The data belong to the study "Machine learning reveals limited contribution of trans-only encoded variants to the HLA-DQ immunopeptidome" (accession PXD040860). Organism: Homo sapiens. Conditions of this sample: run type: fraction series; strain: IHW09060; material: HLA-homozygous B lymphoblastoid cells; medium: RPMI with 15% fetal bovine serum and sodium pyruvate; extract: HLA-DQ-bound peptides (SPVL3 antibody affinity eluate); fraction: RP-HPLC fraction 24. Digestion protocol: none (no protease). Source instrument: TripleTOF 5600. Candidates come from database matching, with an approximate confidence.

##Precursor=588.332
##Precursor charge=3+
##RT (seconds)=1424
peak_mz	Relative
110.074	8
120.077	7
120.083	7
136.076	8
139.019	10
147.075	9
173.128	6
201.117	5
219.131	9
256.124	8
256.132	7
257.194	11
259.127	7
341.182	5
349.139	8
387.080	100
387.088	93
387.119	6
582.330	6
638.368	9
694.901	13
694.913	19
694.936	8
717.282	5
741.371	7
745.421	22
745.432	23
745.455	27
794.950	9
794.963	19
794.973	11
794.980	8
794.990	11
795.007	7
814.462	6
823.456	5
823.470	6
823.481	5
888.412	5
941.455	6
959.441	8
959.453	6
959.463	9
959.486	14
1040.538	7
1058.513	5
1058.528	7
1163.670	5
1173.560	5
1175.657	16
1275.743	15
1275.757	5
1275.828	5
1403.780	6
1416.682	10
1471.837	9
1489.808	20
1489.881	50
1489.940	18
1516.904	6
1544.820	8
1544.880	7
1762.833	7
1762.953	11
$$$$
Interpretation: SSVTLSTCRGIRGLITV
P(correct): 0.90
Molecular formula: C74H135N23O24S; Calculated monoisotopic mass: 1761.9771 Da; Intensity explained: 24%; Bond coverage: 6 of 16; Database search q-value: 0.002; Protein: Disintegrin and metalloproteinase domain-containing protein 19 (ADAM19, Q9H013); Observed mass: 1761.974 Da; Order not shown by the fragments: S6-I15
Fragment ions: 147.075 -> a2, 201.117 -> y2-H2O, 219.131 -> y2, 256.132 -> b3-H2O, 582.330 -> prec-H2O 3+, 638.368 -> y12 2+, 694.901 -> y13 2+, 745.432 -> y14 2+, 794.963 -> y15 2+, 814.462 -> b16-H2O 2+, 823.456 -> b16 2+, 1275.743 -> y12, 1471.837 -> y14-H2O, 1489.881 -> y14, 1544.880 -> b15